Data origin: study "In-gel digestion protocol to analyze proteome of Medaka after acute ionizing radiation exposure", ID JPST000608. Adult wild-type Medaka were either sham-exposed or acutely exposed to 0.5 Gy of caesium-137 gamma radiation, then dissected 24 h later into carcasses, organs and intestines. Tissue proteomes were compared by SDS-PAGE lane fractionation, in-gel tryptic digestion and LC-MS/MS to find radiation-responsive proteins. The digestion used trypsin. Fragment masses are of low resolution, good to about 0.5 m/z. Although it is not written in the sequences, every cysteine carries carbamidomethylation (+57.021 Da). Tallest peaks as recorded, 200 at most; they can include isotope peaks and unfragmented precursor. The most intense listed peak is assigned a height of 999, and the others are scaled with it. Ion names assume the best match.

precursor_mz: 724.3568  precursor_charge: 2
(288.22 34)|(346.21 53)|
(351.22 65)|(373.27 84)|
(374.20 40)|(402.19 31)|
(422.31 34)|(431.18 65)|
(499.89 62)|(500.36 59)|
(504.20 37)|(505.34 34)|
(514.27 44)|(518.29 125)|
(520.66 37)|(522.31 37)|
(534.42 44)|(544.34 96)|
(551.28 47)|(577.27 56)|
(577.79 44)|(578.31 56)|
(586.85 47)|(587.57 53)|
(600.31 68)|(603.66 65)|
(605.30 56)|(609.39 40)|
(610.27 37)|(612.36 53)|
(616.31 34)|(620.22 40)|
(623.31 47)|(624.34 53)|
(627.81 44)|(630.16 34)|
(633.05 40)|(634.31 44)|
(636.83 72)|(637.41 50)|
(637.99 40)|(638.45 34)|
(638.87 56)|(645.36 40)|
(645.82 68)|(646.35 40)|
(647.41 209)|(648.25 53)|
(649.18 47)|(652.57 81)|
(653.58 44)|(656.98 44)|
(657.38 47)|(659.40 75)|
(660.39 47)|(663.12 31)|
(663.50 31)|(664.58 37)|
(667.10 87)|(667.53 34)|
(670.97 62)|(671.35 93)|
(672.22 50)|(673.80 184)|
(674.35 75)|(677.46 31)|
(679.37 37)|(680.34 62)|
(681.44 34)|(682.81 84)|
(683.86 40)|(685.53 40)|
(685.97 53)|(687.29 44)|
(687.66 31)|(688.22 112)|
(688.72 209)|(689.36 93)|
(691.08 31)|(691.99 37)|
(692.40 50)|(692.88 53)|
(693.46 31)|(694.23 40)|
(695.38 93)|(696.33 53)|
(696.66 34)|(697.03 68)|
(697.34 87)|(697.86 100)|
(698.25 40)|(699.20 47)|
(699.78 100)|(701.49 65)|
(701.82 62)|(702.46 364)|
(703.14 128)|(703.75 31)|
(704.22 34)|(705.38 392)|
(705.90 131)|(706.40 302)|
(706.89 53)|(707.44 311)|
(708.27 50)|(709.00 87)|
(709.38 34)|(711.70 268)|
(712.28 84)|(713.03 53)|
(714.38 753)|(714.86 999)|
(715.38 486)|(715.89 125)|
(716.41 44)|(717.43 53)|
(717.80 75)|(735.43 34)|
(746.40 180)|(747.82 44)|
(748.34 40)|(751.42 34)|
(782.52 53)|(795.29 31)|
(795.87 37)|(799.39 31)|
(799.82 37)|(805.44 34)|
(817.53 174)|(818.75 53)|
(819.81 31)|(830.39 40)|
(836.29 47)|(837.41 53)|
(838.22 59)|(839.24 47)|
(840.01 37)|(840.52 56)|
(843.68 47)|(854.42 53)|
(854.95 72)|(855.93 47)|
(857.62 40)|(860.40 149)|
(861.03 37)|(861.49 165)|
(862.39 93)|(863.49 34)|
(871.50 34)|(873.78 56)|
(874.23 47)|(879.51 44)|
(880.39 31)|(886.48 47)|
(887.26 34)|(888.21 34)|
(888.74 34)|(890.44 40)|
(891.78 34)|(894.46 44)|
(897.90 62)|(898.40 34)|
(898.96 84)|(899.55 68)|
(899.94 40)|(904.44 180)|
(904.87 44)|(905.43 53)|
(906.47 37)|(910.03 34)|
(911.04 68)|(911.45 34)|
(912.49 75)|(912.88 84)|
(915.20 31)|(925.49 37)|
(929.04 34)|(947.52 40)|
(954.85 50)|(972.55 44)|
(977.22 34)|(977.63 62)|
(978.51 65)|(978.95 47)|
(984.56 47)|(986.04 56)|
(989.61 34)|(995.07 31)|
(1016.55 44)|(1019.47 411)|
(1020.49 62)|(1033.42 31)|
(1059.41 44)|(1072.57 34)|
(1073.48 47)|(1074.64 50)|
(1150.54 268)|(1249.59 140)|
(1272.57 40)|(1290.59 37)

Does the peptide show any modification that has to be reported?
No.

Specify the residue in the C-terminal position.
Arginine (R)

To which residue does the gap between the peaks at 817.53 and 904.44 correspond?
A gap of 86.91 fits serine (S), residue mass 87.03.

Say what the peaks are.
precursor-H2O^2+ = 714.86, y9 = 1019.47, b7 = 702.46, y10 = 1150.54, y5 = 647.41, y12^2+ = 673.80, y6 = 746.40, y8 = 904.44, y7 = 817.53, y11 = 1249.59, y4 = 518.29, b5 = 544.34, y9 isotope = 1020.49, y5 isotope = 648.25, y8-H2O = 886.48, y2 = 288.22, y7-H2O = 799.39

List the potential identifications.
- TPVMDSAVEETLR, probability 0.99

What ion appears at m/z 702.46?
Ion: b7. m/z: 702.46. Corresponds to the first 7 residues (TPVMDSA), charge 1+.

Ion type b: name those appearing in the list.
b5 and b7.